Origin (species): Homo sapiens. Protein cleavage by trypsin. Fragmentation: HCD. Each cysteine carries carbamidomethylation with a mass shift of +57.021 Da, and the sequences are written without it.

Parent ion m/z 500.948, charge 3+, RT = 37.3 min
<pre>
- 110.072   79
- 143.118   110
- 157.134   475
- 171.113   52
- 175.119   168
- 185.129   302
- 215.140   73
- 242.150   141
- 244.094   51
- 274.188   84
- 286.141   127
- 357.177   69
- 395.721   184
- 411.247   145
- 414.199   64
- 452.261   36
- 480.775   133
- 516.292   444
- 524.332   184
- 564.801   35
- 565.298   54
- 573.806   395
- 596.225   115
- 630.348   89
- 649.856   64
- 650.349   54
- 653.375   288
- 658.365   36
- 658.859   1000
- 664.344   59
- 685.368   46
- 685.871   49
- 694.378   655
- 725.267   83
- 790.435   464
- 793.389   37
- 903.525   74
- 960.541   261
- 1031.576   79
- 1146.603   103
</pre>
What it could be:
1. LAGLDAGLHQ[+0.9840]LHVR (confidence 99%)
Mods: deamidation on Q10; Matched intensity: 93%; From protein: C-type lectin domain family 11 member A (CLEC11A, Q9Y240); Protein's organism: Homo sapiens; Precursor neutral mass: 1499.822 Da; Residues the ladder does not order: none
Annotation: immonium H 110.072; internal-GL-CO 143.118; a2 157.134; internal-GL 171.113; y1 175.119; b2 185.129; b3 242.150; internal-DAG 244.094; y2 274.188; internal-GLD 286.141; internal-AGLD 357.177; y6^2+ 395.721; y3 411.247; y7^2+ 452.261; y8^2+ 480.775; y9^2+ 516.292; y4 524.332; y10-H2O^2+ 564.801; y10-NH3^2+ 565.298; y10^2+ 573.806; y11^2+ 630.348; y12-H2O^2+ 649.856; y12-NH3^2+ 650.349; y5 653.375; y12^2+ 658.859; y13-H2O^2+ 685.368; y13-H2O^2+ M+1 685.871; y13^2+ 694.378; y6 790.435; y7 903.525; y8 960.541; y9 1031.576; y10 1146.603